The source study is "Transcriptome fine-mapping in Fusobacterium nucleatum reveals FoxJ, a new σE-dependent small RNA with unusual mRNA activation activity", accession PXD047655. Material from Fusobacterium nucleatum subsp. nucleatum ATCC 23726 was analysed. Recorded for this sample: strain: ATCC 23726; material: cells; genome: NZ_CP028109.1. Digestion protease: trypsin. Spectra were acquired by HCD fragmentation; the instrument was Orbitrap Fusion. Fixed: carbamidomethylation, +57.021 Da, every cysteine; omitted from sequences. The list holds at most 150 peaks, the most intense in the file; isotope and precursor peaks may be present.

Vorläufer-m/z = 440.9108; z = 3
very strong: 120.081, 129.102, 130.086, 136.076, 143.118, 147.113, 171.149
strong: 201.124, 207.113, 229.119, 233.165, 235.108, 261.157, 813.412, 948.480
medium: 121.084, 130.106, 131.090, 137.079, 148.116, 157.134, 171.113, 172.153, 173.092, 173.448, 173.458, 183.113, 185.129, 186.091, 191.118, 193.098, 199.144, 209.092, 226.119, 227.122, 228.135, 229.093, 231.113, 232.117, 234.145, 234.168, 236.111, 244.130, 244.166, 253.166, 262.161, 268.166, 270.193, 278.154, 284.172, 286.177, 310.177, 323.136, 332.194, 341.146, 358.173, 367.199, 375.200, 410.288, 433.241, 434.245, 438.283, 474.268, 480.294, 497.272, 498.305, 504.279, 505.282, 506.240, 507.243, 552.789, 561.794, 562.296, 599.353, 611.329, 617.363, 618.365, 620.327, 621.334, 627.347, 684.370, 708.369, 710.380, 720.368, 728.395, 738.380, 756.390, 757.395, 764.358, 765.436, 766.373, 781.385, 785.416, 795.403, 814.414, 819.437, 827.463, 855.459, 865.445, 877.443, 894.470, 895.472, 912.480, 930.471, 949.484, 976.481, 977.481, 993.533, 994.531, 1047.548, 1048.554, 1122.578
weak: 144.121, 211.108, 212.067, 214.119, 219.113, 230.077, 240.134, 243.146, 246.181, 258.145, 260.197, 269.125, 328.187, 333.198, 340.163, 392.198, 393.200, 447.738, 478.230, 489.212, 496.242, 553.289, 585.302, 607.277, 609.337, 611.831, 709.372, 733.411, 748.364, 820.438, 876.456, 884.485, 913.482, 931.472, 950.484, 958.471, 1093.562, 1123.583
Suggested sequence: VVEVLREEGYK [99%]
Modified residues: none; Molecular formula: C59H97N15O19; Theoretical neutral mass: 1319.7085 Da; Error: +1.6 ppm; Explained intensity: 33%; Protein: YokE-like PH domain-containing protein (HMPREF0397_1572, D5RED7); Neutral mass: 1319.711 Da
Assigned peaks: y1 +K 147.113 | y2 +Y 310.177 | y3 +G 367.199 | y4 +E 496.242 | y6 +RE 781.385 | y7 +L 894.470 | y7²⁺ 447.738 | y8 +V 993.533 | y8²⁺ 497.272 | y9 +E 1122.578 | y9²⁺ 561.794 | y10²⁺ +V 611.329 | b2 +VV 199.144 | b3 +E 328.187 | y1-H2O 129.102 | y1-NH3 130.086 | y4-H2O 478.230 | y5-H2O 607.277 | y6-NH3 764.358 | y7-H2O 876.456 | y7-NH3 877.443 | y9-H2O²⁺ 552.789 | a2 171.149 | int EVLR 498.305 | Y immonium 136.076 | y1-H2O iso1 130.106 | y1-NH3 iso1 131.090 | Y immonium iso1 137.079 | y1 iso1 148.116 | a2 iso1 172.153 | y9-H2O²⁺ iso1 553.289 | y9²⁺ iso1 562.296 | y10²⁺ iso1 611.831 | y7 iso1 895.472 | y8 iso1 994.531 | y9 iso1 1123.583
Another precursor seems to contribute: GLSFVNNK, charge 2, m/z 439.74; its peaks: b2 171.113 | b3 258.145 | y2 261.157 | y3 375.200 | y4 474.268 | b5 504.279 | y5 621.334 | y6 708.369